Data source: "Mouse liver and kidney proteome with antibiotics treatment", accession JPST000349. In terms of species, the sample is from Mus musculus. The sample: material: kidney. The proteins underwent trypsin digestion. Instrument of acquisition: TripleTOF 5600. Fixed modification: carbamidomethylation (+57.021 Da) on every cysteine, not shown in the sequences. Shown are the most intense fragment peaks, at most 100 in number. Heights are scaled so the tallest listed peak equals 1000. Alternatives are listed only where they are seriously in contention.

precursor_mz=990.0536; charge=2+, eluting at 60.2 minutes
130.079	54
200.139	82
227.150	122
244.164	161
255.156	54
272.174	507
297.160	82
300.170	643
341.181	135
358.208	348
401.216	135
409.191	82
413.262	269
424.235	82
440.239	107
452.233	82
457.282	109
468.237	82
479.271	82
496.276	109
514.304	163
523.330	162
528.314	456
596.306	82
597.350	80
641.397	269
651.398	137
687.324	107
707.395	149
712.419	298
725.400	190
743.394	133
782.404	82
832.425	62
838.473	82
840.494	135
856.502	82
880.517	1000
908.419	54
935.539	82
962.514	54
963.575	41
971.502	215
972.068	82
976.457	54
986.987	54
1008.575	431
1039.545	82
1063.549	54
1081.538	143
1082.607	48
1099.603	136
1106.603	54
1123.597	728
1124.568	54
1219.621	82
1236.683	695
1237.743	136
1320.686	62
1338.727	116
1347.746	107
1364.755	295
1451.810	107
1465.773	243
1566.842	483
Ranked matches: {"WLITTQLDQPAAIAVNPK": "secure, 98%"}
Mods: none
Formula: C91H147N23O26
Mass error: +2.0 ppm
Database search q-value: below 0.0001
Annotated peaks:
- y2, 244.164
- a2, 272.174
- b2, 300.170
- y3-NH3, 341.181
- y3, 358.208
- b3, 413.262
- y4, 457.282
- y10-NH3^2, 496.276
- b4, 514.304
- y5, 528.314
- b5-H2O, 597.350
- y6, 641.397
- b6-H2O, 725.400
- b6, 743.394
- b7-H2O, 838.473
- b7, 856.502
- y9, 880.517
- b8, 971.502
- y10, 1008.575
- y11-NH3, 1106.603
- y11, 1123.597
- y12, 1236.683
- b12-H2O, 1320.686
- b12, 1338.727
- y13-NH3, 1347.746
- y13, 1364.755
- b13, 1451.810
- y14, 1465.773
- y15, 1566.842